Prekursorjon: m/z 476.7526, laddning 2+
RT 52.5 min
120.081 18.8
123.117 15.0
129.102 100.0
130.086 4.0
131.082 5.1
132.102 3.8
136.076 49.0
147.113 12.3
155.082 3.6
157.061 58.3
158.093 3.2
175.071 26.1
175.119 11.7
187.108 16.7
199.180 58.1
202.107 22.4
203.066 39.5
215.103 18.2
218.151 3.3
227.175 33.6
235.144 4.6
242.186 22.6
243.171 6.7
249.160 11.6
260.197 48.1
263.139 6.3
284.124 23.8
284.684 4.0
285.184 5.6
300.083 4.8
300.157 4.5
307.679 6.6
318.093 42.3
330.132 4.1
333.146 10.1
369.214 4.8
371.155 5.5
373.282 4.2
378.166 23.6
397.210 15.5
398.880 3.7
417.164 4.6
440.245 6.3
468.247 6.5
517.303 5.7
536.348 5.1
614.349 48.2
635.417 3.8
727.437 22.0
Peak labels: 136.076 = immonium Y, 260.197 = y2, 318.093 = b3, 203.066 = b2, 175.071 = a2, 378.166 = DVY internal, 242.186 = y2-H2O, 243.171 = y2-NH3, 468.247 = precursor-NH3++, 536.348 = y4, 300.083 = b3-H2O, 417.164 = b4, 373.282 = y3, 330.132 = DDV internal, 635.417 = y5, 132.102 = y1
Top candidate: SDDVYLKL (almost certain, 99%)
Modifications: none
Formula: C43H69N9O15
Theoretical neutral mass: 951.4913 Da
Intensity explained: 34%
Bond coverage: 6 of 7
Specificity: one end was not made by the enzyme
Residues whose order the peaks leave open: S1-D2

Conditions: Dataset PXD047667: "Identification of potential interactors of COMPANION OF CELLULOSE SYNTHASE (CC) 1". Sample species: Arabidopsis thaliana. Sample details: material: seedlings; time: 10 days growth; medium: liquid half-strength Murashige and Skoog with 1% sucrose; extract: microsomal fraction, anti-GFP immunoprecipitation. Peptides were generated by digestion with trypsin. Spectra were recorded on Q Exactive HF using HCD fragmentation.